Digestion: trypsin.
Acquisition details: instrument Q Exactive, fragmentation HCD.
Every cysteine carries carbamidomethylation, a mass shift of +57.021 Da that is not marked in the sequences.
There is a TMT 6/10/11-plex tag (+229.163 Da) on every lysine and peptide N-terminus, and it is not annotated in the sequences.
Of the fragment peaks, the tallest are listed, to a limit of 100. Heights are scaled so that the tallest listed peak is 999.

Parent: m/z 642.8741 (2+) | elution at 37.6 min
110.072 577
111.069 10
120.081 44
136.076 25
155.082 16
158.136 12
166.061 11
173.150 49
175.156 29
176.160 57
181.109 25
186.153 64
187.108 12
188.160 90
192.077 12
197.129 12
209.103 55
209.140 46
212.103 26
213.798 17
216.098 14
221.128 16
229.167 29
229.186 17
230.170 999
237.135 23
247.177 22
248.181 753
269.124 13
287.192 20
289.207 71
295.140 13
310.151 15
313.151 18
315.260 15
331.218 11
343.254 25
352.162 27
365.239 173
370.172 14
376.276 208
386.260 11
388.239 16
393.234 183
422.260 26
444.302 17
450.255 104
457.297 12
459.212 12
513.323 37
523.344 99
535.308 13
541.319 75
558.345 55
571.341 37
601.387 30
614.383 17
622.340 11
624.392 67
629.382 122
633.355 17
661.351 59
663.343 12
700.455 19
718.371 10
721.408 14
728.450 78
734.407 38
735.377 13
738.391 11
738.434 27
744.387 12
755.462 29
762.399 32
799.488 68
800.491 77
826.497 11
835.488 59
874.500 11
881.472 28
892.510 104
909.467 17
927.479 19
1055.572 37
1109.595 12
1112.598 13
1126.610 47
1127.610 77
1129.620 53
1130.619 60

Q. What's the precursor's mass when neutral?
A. 1283.734 Da, calculated as (m/z − 1.00728) × 2.

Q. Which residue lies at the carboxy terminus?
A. K, lysine.

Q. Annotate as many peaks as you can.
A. y1 +K 376.276 | y2 +F 523.344 | y3 +T 624.392 | y4 +N 738.434 | y5 +P 835.488 | y6 +G 892.510 | b1 +Y 393.234 | b2 +G 450.255 | b4 +PN 661.351 | b5 +T 762.399 | b6 +F 909.467 | y4-NH3 721.408 | y6-H2O 874.500 | b5-H2O 744.387 | a1 365.239 | a2 422.260 | a4 633.355 | a5 734.407 | a6 881.472 | int. GPN 269.124 | int. PNT-H2O 295.140 | int. PNT 313.151 | int. GPNT 370.172 | imm(F) 120.081 | imm(Y) 136.076 | tag ion 230.170

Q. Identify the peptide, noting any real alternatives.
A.
1. YGPNTFK (almost certain)